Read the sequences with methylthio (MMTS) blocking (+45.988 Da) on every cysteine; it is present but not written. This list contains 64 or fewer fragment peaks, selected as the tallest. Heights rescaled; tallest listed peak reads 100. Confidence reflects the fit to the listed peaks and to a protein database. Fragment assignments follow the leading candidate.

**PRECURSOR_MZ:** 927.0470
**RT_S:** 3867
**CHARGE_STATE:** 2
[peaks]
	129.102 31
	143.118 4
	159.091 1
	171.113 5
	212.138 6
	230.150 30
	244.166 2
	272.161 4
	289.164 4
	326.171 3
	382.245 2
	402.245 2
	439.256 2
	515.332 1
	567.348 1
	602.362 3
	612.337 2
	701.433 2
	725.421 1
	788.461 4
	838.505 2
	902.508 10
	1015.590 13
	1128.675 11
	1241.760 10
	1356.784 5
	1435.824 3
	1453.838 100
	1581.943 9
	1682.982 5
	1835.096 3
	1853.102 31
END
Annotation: {"289.164": "y3", "402.245": "y4", "515.332": "y5", "602.362": "y6", "701.433": "y7", "788.461": "y8", "902.508": "y9", "1015.590": "y10", "1128.675": "y11", "1241.760": "y12", "1356.784": "y13", "1453.838": "y14", "1581.943": "y15", "1682.982": "y16", "171.113": "b2", "272.161": "b3", "612.337": "b6", "725.421": "b7", "838.505": "b8", "1435.824": "y14-H2O", "382.245": "b4-H2O", "143.118": "a2", "244.166": "a3", "212.138": "int(TK-H2O)", "230.150": "int(TK)", "326.171": "int(PDL)", "439.256": "int(PDLL)"}
Shortlist:
1. AVTKPDLLLNSVSLIGGR | very high, 99%
Modified residues: none; Chemical formula: C82H145N23O25; Protein match: Zona pellucida sperm-binding protein 4 (ZP4, A0AAD8G097); Position in protein: 228-245; Observed mass: 1852.079 Da

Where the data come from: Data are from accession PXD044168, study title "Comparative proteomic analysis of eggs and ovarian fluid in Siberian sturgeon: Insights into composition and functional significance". Origin (species): Acipenser baerii. The peptides come from proteins digested with trypsin. The mass spectrometer used for acquisition was Orbitrap Exploris 480.